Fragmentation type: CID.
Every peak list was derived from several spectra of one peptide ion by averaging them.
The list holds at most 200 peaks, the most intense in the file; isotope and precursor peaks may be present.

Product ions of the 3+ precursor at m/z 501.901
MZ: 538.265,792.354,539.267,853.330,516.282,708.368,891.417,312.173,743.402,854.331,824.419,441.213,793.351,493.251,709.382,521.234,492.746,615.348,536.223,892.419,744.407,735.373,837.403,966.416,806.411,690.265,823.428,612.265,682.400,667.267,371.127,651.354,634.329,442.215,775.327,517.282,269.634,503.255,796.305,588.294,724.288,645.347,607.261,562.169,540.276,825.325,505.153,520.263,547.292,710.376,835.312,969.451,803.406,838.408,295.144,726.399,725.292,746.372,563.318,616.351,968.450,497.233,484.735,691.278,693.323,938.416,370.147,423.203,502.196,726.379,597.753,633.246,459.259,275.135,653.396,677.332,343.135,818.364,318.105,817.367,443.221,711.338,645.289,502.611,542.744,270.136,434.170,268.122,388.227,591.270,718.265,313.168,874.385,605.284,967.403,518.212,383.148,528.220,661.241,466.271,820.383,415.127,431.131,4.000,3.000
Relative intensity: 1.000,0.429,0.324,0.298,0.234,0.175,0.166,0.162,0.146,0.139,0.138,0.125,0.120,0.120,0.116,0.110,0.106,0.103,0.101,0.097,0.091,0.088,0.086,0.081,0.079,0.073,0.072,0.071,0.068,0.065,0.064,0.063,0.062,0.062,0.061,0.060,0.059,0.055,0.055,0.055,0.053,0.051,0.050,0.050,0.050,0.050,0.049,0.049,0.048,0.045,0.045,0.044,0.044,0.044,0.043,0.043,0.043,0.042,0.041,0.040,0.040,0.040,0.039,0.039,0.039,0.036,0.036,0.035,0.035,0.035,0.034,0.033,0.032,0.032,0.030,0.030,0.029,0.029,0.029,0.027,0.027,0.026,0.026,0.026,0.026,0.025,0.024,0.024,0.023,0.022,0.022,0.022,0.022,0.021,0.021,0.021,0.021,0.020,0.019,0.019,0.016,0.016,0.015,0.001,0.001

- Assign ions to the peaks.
  * 269.63 = y4^2
* 270.14 = y4^2 13C
* 275.14 = b2-NH3
* 295.14 = y2-NH3
* 312.17 = y2
* 318.11 = internal MEG
* 423.20 = y3-H2O
* 441.21 = y3
* 442.22 = y3 13C
* 443.22 = y3 13C2
* 484.74 = y8^2
* 505.15 = internal EDME
* 518.21 = b4-H2O
* 520.26 = y4-H2O
* 521.23 = y4-NH3
* 536.22 = b4
* 538.27 = y4
* 539.27 = y4 13C
* 540.28 = y4 13C2
* 597.75 = y10-H2O^2
* 634.33 = y5-NH3
* 651.35 = y5
* 667.27 = b5
* 708.37 = y6
* 709.38 = y6 13C
* 710.38 = y6 13C2
* 796.31 = b6
* 820.38 = y7-NH3
* 825.33 = a7
* 835.31 = b7-H2O
* 837.40 = y7
* 838.41 = y7 13C
* 853.33 = b7
* 854.33 = b7 13C
* 938.42 = a8
* 966.42 = b8
* 967.40 = b8 13C
* 968.45 = y8
* 969.45 = y8 13C

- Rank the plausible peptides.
  YKEDMEGLPEHR (prob. 0.99)

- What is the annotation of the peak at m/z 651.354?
  m/z 651.354 represents y5, namely the last 5 residues (LPEHR), charge 1+.